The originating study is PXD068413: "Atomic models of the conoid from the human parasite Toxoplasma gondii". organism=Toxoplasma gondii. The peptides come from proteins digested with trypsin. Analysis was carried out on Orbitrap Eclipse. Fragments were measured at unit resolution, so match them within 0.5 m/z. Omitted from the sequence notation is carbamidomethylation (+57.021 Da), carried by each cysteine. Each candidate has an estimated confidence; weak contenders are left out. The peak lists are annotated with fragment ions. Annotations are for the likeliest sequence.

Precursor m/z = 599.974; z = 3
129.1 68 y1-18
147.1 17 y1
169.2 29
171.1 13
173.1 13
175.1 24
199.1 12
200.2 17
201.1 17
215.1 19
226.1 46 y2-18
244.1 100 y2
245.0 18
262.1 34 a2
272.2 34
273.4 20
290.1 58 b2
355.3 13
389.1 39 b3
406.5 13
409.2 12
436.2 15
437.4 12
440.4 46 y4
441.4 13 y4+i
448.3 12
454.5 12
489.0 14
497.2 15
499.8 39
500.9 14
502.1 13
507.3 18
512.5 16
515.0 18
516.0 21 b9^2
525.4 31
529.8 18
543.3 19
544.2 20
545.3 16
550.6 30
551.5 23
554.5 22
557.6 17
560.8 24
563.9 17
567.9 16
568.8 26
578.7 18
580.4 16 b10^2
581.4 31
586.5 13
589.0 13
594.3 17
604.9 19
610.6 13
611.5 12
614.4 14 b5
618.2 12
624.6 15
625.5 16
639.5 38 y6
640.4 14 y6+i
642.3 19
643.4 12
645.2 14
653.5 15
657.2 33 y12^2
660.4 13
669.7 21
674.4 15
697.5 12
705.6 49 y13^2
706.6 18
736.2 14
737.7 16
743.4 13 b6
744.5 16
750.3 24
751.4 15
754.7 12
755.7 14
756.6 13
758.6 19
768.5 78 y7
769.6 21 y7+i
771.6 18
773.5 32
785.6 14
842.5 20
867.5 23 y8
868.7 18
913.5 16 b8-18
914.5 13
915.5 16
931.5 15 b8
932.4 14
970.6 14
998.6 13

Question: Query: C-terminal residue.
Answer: K, lysine.

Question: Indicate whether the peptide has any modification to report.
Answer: No modification to report.

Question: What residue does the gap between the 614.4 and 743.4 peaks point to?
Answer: Spacing 129.0 -> glutamate (E), residue mass 129.0.

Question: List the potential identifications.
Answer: CEVPKESTVEAQPVPK (prob. 0.99)

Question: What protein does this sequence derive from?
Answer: Formation of crista junctions protein 1 (TGME49_213670, S8F910), residues 374 to 389.